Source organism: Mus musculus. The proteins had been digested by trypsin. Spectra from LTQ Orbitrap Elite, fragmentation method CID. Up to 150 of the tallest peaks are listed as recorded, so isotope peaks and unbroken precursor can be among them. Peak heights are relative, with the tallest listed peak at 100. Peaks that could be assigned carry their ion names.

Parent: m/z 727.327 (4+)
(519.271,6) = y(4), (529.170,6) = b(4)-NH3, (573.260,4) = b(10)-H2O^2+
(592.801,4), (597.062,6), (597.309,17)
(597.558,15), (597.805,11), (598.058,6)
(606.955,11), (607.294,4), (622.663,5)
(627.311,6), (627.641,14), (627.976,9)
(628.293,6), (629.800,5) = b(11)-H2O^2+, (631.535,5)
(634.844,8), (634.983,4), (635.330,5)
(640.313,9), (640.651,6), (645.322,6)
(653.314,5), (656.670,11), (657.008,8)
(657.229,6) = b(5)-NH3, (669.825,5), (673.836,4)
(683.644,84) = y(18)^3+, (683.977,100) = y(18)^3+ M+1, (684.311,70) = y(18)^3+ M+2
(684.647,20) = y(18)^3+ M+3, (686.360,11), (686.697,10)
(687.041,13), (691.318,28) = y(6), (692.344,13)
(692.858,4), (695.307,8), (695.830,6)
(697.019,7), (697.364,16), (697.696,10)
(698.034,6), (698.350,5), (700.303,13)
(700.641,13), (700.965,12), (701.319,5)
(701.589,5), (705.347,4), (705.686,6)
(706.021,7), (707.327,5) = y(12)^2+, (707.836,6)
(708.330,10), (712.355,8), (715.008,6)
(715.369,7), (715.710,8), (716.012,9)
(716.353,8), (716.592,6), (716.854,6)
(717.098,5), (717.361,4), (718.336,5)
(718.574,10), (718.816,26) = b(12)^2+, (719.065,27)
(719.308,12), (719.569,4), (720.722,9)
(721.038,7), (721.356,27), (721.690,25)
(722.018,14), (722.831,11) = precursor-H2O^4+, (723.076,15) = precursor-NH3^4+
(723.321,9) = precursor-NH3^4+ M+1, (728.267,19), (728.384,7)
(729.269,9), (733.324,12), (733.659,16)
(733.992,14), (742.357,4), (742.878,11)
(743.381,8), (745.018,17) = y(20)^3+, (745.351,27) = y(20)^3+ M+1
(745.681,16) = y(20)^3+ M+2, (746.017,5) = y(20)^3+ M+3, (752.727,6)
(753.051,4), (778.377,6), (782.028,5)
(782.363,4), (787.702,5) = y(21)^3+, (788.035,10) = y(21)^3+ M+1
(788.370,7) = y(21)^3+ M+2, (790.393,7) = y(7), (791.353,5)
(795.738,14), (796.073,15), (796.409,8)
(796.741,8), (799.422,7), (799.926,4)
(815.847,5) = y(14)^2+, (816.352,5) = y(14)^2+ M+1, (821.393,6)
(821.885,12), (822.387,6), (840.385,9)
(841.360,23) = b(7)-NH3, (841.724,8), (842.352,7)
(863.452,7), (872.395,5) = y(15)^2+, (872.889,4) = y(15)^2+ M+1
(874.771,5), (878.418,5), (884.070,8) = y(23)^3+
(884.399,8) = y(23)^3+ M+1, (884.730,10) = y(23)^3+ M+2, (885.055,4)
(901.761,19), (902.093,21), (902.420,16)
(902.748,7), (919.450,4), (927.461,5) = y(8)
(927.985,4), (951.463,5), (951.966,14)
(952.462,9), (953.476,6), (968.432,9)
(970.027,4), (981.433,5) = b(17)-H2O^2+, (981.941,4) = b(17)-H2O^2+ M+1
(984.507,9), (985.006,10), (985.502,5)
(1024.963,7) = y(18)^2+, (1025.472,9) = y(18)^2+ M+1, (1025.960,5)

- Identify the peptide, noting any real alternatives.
    QQEC(cam)QALPAHLC(cam)GEGWNHVGDAC(cam)LR: 0.99

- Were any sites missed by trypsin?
  No.

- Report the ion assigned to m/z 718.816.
  The identity of the m/z 718.816 peak is b(12)^2+: the first 12 residues (QQECQALPAHLC), charge 2+.

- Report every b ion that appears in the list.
  b12.